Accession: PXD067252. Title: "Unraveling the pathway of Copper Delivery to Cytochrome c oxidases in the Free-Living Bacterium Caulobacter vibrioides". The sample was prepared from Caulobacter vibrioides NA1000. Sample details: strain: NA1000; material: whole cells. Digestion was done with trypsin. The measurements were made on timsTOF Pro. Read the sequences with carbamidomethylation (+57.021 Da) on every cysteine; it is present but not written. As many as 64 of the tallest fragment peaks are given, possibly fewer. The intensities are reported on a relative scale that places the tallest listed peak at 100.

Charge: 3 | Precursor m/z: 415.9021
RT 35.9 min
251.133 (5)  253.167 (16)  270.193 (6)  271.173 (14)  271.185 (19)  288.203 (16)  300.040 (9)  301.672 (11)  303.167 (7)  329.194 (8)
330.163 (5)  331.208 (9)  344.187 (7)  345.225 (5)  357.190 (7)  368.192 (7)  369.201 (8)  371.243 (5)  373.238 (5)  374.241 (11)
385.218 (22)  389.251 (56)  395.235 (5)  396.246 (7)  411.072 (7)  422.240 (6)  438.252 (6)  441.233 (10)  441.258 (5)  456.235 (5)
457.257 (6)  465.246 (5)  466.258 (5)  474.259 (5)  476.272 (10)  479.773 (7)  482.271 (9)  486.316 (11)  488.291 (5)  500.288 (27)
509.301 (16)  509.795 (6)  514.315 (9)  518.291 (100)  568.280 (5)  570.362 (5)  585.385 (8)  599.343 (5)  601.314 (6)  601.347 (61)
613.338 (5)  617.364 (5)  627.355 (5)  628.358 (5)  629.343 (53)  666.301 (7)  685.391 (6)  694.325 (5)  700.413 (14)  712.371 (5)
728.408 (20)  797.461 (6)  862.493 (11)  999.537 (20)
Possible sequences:
* DIRPFVETLR (prob. 99%)
Modified residues: none; Mass error: -2.6 ppm; From protein: Glycosyltransferase family 99 protein WbsX (CCNA_00669, A0A0H3C4C1); Protein positions: 653-662; Protein's organism: Caulobacter vibrioides; Order taken from the database: D1-I2, L9-R10
Ions assigned:
y4 518.29
a5 601.35
y3 389.25
b5 629.34
y4-H2O 500.29
b3 385.22
b6 728.41
y8²⁺ 509.30
y2 288.20
y2-NH3 271.17
a6 700.41
internal IRPF 514.32
b4 482.27
b3-NH3 368.19
y2-H2O 270.19
y7-H2O²⁺ 422.24
y5 617.36
y4-NH3²⁺ 251.13
b4-NH3 465.25
internal VET 330.16
y5-H2O 599.34
y3-H2O 371.24